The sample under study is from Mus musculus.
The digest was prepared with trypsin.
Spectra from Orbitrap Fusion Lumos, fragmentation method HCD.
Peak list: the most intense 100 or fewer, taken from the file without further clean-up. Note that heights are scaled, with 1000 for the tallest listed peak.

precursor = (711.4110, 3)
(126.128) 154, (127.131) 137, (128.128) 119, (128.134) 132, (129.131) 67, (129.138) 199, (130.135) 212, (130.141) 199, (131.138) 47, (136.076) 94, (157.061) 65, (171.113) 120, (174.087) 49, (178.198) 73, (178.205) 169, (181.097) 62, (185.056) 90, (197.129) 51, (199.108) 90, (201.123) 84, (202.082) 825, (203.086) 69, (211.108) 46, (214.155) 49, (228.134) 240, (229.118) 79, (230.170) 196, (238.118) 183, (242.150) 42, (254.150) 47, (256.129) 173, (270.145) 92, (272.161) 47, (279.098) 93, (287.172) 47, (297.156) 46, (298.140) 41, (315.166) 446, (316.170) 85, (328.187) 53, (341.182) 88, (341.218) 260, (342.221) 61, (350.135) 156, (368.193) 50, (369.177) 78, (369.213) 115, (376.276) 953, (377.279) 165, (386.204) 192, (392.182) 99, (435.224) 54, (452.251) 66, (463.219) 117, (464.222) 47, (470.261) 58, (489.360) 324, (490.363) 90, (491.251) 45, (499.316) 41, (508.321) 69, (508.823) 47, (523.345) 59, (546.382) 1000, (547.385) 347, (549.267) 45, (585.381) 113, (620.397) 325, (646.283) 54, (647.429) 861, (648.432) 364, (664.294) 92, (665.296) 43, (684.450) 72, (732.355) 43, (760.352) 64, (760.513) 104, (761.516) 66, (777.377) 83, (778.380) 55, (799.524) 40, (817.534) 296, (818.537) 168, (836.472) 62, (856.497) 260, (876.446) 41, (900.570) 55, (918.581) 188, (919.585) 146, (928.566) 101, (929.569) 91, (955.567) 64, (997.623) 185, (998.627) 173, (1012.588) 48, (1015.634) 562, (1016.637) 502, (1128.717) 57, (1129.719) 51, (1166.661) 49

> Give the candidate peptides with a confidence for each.
  SNLAYDIVQLPTGLTGIK(tmt) - 99%

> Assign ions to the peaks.
| m/z | ion |
|---|---|
| 376.276 | y1 |
| 489.360 | y2 |
| 546.382 | y3 |
| 647.429 | y4 |
| 760.513 | y5 |
| 817.534 | y6 |
| 918.581 | y7 |
| 1015.634 | y8 |
| 508.321 | y8^2+ |
| 1128.717 | y9 |
| 202.082 | b2 |
| 315.166 | b3 |
| 386.204 | b4 |
| 549.267 | b5 |
| 664.294 | b6 |
| 777.377 | b7 |
| 876.446 | b8 |
| 799.524 | y6-18 |
| 900.570 | y7-18 |
| 997.623 | y8-18 |
| 499.316 | y8-18^2+ |
| 185.056 | b2-17 |
| 297.156 | b3-18 |
| 298.140 | b3-17 |
| 368.193 | b4-18 |
| 369.177 | b4-17 |
| 646.283 | b6-18 |
| 760.352 | b7-17 |
| 174.087 | a2 |
| 287.172 | a3 |
| 171.113 | internal-GL |
| 181.097 | internal-PT-18 |
| 199.108 | internal-PT |
| 201.123 | internal-DI-28 |
| 214.155 | internal-QL-28 |
| 228.134 | internal-NL |
| 229.118 | internal-DI |
| 238.118 | internal-PTG-18 |
| 242.150 | internal-QL |
| 254.150 | internal-TGL-18 |
| 256.129 | internal-PTG |
| 272.161 | internal-TGL |
| 279.098 | internal-YD |
| 328.187 | internal-DIV |
| 341.218 | internal-IVQ |
| 350.135 | internal-AYD |
| 369.213 | internal-LPTG |
| 392.182 | internal-YDI |
| 463.219 | internal-LAYD |
| 470.261 | internal-PTGLT |
| 491.251 | internal-YDIV |
| 136.076 | imm. Y |
| 230.170 | intact tag |
| 126.128 | reporter ion |
| 127.131 | reporter ion |
| 128.128 | reporter ion |
| 128.134 | reporter ion |
| 129.131 | reporter ion |
| 129.138 | reporter ion |
| 130.135 | reporter ion |
| 130.141 | reporter ion |
| 131.138 | reporter ion |
| 203.086 | b2 isotope |
| 316.170 | b3 isotope |
| 342.221 | internal-IVQ isotope |
| 377.279 | y1 isotope |
| 464.222 | internal-LAYD isotope |
| 490.363 | y2 isotope |
| 508.823 | y8^2+ isotope |
| 547.385 | y3 isotope |
| 648.432 | y4 isotope |
| 665.296 | b6 isotope |
| 761.516 | y5 isotope |
| 778.380 | b7 isotope |
| 818.537 | y6 isotope |
| 919.585 | y7 isotope |
| 998.627 | y8-18 isotope |
| 1016.637 | y8 isotope |
| 1129.719 | y9 isotope |

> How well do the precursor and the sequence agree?
The error is +0.9 ppm, given a calculated m/z of 711.4103.

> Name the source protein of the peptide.
Heat shock 70 kDa protein 4 (Hspa4, Q61316), residues 85 to 102.

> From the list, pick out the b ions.
b2, b3, b4, b5, b6, b7 and b8.